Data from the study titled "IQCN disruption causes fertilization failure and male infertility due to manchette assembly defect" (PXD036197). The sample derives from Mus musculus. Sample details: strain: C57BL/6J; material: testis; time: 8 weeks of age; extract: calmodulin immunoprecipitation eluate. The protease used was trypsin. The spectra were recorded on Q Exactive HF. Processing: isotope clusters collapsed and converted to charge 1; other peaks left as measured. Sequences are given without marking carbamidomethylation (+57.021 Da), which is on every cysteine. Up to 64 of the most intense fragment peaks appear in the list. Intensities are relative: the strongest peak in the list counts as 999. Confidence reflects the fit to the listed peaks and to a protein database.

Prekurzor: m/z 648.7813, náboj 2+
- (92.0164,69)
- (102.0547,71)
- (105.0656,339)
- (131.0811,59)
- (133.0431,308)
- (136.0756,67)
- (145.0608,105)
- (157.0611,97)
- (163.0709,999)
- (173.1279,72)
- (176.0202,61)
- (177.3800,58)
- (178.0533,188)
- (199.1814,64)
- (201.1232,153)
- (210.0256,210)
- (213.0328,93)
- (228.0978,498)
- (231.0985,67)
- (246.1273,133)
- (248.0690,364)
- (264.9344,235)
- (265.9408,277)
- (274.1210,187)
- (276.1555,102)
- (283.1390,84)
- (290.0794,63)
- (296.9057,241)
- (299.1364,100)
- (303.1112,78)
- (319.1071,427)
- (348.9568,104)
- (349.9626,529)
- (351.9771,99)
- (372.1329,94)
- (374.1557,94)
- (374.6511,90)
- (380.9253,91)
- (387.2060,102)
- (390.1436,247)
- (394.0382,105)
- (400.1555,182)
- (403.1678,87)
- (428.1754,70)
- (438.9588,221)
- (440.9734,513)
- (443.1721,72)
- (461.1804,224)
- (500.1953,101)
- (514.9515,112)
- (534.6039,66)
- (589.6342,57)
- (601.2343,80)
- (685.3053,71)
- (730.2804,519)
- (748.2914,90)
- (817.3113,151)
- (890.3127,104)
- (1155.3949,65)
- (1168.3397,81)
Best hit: SCAAAGTECLISG [99%]
PTMs: only the fixed ones
Molecular formula: C50H85N15O21S2
Precursor error: -0.4 ppm
Cleavages seen: 7 of 12
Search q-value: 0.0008
Taxon: Sus scrofa
Observed mass: 1295.548 Da
Order not fixed by the main ion series: S1-C2, G6-E8, C9-L10, S12-G13
Fragment assignments: imm E (102.0547), imm C(cam) (133.0431), y2-H2O (145.0608), y2 (163.0709), b2 (248.0690), y3 (276.1555), int CAA (303.1112), b3 (319.1071), b4-H2O (372.1329), int CLI (387.2060), b4 (390.1436), b5-H2O (443.1721), b5 (461.1804), b6-H2O (500.1953), b7-H2O (601.2343), b8-H2O (730.2804), b8 (748.2914), b9-H2O (890.3127)